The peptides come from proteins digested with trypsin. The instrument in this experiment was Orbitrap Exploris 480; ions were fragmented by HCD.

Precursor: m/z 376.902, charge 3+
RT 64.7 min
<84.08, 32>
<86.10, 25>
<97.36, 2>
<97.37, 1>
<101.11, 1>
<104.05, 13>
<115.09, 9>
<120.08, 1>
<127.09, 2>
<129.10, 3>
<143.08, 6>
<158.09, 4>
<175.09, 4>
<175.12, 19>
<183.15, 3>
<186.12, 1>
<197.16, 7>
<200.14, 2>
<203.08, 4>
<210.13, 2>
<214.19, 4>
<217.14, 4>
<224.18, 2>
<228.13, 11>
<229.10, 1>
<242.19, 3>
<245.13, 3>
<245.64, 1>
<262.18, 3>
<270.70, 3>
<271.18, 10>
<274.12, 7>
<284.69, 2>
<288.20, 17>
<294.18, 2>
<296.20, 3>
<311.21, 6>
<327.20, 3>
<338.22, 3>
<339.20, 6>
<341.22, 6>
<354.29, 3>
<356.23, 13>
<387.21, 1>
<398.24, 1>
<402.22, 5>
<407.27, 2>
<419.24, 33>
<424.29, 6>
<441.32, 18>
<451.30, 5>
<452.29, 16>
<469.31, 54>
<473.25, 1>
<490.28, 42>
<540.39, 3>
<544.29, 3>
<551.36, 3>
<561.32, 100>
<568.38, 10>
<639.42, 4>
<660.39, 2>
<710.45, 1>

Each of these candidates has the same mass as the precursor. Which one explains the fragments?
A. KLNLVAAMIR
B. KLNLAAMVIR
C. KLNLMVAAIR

Best fit: A

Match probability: 99%
Marked peaks: 84.08 [immonium K-NH3]; 86.10 [immonium L/I]; 101.11 [a1]; 104.05 [immonium M]; 115.09 [int. AA-CO]; 143.08 [int. AA]; 158.09 [y1-NH3]; 175.09 [int. AM-CO]; 175.12 [y1]; 200.14 [int. LN-CO]; 203.08 [int. AM]; 210.13 [y3 2+]; 214.19 [a2]; 217.14 [int. MI-CO]; 224.18 [b2-H2O]; 228.13 [int. LN]; 242.19 [b2]; 245.13 [int. MI]; 245.64 [y4 2+]; 271.18 [y2-NH3]; 274.12 [int. AAM]; 284.69 [b5 2+]; 288.20 [y2]; 311.21 [b6-H2O 2+]; 327.20 [int. NLV]; 338.22 [b3-H2O]; 339.20 [b3-NH3]; 341.22 [int. LNL]; 356.23 [b3]; 387.21 [int. AAMI]; 398.24 [int. NLVA]; 402.22 [y3-NH3]; 419.24 [y3]; 441.32 [a4]; 451.30 [b4-H2O]; 452.29 [b4-NH3]; 469.31 [b4]; 473.25 [y4-NH3]; 490.28 [y4]; 540.39 [a5]; 544.29 [y5-NH3]; 551.36 [b5-NH3]; 561.32 [y5]; 568.38 [b5]; 639.42 [b6]; 660.39 [y6]; 710.45 [b7]